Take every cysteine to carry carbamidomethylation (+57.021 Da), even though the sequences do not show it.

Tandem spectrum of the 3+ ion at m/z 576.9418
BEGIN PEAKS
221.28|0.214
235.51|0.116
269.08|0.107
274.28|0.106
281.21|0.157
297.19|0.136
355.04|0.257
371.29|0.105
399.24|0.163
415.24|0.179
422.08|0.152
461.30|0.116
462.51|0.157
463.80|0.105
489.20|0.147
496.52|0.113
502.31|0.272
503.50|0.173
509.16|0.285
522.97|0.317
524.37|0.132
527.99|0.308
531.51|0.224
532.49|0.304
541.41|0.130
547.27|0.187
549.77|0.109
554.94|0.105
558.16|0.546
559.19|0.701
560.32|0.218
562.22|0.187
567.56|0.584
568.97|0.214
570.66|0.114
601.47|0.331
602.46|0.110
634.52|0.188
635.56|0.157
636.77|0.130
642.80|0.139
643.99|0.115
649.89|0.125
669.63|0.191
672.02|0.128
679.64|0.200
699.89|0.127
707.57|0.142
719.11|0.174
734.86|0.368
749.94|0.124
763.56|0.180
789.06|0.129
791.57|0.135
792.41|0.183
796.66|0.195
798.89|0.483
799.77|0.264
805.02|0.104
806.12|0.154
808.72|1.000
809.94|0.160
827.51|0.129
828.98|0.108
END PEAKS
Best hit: LSFIS(ph)VS(ph)EPLAHIR
Posterior probability: 50%
Also possible: LS(ph)FIS(ph)VSEPLAHIR (confidence 25%); LS(ph)FISVS(ph)EPLAHIR (confidence 15%)
Peak labels (top candidate):
mz,ion
461.30,b4+
808.72,y13++

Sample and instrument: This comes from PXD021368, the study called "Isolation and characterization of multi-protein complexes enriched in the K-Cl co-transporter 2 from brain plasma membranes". Taxonomy: Mus musculus. MS instrument: LTQ Orbitrap Velos. Low-resolution MS/MS; allow 0.5 m/z on fragment masses.